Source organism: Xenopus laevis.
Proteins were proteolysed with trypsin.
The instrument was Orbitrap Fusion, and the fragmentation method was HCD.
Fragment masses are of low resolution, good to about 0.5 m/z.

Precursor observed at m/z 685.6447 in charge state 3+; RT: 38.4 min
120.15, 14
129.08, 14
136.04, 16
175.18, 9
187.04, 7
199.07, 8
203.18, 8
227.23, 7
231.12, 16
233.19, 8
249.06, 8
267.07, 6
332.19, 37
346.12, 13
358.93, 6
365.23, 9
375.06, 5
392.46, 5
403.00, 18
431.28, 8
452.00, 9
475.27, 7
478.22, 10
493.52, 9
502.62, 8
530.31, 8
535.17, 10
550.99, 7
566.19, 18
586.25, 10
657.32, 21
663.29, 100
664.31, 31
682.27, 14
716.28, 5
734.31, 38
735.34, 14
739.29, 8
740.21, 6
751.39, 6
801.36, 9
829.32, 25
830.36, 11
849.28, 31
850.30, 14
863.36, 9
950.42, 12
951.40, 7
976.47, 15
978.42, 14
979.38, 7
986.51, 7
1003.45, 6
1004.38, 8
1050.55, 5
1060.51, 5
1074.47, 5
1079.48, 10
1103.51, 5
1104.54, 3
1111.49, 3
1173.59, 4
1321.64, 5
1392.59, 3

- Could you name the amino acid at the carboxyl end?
  The residue is arginine (R).

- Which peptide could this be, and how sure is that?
  INHSTEFFTEDAPYNNR (prob. 0.99)

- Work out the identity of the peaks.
  120.15 -> Imm-F, 136.04 -> Imm-Y, 175.18 -> y1, 332.19 -> y5²⁺, 365.23 -> b3, 530.31 -> b9-H2O²⁺, 535.17 -> b5-H2O, 566.19 -> y4, 663.29 -> y5, 664.31 -> y5 13C, 682.27 -> b6, 716.28 -> y6-H2O, 734.31 -> y6, 735.34 -> y6 13C, 801.36 -> a7, 829.32 -> b7, 830.36 -> b7 13C, 849.28 -> y7, 850.30 -> y7 13C, 976.47 -> b8, 978.42 -> y8, 979.38 -> y8 13C, 1060.51 -> b9-NH3, 1079.48 -> y9, 1321.64 -> b11, 1392.59 -> b12

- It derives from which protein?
  1,4-alpha-glucan-branching enzyme (gbe1.L, Q6DFJ1), residues 650 to 666.

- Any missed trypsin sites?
  None present.

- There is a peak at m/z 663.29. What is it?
  The m/z 663.29 peak is y5, meaning the last 5 residues (PYNNR), charge 1+.